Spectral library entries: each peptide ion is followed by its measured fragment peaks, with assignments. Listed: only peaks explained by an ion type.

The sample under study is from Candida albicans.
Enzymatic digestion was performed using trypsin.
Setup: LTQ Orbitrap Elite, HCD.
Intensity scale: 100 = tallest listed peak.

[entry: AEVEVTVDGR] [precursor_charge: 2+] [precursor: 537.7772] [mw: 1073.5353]
# Product m/z;height;annotation
102.056;59.2;immonium E
158.094;20.8;y1-NH3
173.093;61.4;a2
175.120;87.6;y1
201.088;100.0;b2
232.142;53.7;y2
300.155;23.6;b3
547.287;46.0;y5
646.355;48.0;y6
775.401;50.3;y7
874.467;33.8;y8
Confidence: secure, 99%

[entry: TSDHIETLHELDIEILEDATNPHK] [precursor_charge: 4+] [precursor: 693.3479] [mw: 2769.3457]
# Product m/z;height;annotation
102.056;31.2;immonium E
110.072;37.8;immonium H
129.103;14.8;y1-H2O
130.087;9.0;y1-NH3
147.114;13.6;y1
197.129;7.2;internal-TL-H2O
199.182;11.2;internal-IL-CO
201.125;9.4;internal-LD-CO
215.140;18.8;internal-TL
227.177;6.2;internal-IL
229.119;7.4;internal-LD
235.121;17.7;internal-PH
243.135;18.5;internal-IE
266.164;5.3;y2-H2O
284.173;12.5;y2
358.164;8.7;internal-ELD
363.217;7.7;y3-H2O
381.226;38.0;y3
413.178;4.7;a4
441.174;9.2;b4
517.751;11.2;b9++
554.259;8.5;b5
582.277;25.4;b10++
596.318;14.5;y5
638.814;10.7;b11++
667.359;18.2;y6
683.300;5.6;b6
687.324;7.7;b12-H2O++
696.329;100.0;b12++
738.872;10.7;y13-H2O++
752.872;25.3;b13++
782.383;36.0;y7
808.387;6.1;b14-H2O++
817.393;75.7;b14++
873.933;11.4;b15++
879.423;7.0;b8-H2O
893.413;10.4;y8-H2O
897.438;9.4;b8
911.427;35.1;y8
1024.511;14.0;y9
Confidence: secure, 99%